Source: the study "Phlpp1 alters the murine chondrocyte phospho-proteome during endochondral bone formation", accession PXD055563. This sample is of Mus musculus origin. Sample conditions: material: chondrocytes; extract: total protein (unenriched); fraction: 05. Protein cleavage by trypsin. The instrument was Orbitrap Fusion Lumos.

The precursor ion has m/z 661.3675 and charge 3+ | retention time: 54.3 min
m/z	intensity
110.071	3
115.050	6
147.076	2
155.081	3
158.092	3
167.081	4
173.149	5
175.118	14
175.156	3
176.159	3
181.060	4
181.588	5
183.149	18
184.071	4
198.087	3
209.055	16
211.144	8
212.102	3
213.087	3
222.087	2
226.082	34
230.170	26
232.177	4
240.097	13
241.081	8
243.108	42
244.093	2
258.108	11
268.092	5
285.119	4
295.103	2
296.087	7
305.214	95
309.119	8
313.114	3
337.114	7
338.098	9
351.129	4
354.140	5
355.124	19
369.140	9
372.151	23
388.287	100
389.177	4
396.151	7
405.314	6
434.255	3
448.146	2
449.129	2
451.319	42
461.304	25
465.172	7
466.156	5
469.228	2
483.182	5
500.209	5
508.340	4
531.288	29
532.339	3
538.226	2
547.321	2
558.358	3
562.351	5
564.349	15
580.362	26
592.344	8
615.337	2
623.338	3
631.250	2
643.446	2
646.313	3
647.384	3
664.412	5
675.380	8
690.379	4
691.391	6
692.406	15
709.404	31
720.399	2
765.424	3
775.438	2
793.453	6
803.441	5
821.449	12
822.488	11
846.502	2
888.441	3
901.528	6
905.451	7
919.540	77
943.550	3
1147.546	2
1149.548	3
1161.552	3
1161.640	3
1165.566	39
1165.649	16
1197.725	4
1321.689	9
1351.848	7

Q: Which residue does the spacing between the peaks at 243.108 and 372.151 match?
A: A gap of 129.043 fits glutamate (E), residue mass 129.043.

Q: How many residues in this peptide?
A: 11 residues in total.

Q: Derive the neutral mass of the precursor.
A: The m/z less the proton mass (1.00728), all multiplied by 3, is 1981.081 Da.

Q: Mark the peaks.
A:
226.082	b2-NH3
243.108	b2
305.214	intact tag
354.140	b3-H2O
355.124	b3-NH3
372.151	b3
451.319	y1
469.228	int(PLEE)
483.182	b4-NH3
500.209	b4
562.351	y2-H2O
580.362	y2
631.250	b5
643.446	int(K[TMTpro]PL)
691.391	y3-H2O
692.406	int(QMK[TMTpro])
709.404	y3
821.449	int(EQMK[TMTpro])
822.488	y4
901.528	y5-H2O
919.540	y5
1351.848	y6

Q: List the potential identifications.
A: NQEQMK[TMTpro]PLEEK[TMTpro] - 0.99

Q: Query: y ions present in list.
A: y1, y2, y3, y4, y5 and y6.

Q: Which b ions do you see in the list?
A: b2, b3, b4 and b5.